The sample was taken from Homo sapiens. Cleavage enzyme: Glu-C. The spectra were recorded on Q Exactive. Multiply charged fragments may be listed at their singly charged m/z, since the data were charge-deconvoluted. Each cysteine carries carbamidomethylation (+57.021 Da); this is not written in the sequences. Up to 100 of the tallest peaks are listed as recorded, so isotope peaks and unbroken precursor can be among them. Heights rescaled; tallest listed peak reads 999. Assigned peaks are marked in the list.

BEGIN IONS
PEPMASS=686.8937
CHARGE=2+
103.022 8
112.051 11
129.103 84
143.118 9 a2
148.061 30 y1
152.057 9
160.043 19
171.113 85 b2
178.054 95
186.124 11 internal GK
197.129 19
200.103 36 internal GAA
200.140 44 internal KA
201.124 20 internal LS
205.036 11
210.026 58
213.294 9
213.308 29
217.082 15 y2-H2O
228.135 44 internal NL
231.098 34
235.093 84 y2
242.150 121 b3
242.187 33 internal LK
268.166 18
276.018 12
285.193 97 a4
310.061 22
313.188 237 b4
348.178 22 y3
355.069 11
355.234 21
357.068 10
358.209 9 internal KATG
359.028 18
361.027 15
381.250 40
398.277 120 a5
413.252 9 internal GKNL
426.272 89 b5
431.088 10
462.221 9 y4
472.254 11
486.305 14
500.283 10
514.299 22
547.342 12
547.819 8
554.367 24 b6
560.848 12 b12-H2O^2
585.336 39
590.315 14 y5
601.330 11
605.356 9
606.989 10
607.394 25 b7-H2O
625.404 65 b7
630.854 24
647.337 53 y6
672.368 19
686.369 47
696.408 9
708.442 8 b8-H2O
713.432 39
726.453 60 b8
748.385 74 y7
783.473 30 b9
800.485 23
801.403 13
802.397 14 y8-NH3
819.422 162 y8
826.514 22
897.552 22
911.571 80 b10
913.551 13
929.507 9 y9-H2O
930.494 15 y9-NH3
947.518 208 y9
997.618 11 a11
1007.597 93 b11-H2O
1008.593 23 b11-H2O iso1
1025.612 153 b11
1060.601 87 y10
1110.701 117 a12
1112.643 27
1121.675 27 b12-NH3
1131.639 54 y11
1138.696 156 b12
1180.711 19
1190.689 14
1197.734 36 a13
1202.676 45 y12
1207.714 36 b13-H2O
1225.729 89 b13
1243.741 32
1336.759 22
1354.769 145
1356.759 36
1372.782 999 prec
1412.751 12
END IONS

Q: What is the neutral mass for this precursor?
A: M = (m/z − 1.00728) × 2 = 1371.773 Da.

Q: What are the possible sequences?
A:
1) LGAALKATGKNLSE | confident

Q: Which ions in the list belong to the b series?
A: b2, b3, b4, b5, b6, b7, b8, b9, b10, b11, b12 and b13.

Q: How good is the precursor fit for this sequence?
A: The error is +0.5 ppm, given a calculated m/z of 686.8934.

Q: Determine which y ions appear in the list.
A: y1, y2, y3, y4, y5, y6, y7, y8, y9, y10, y11 and y12.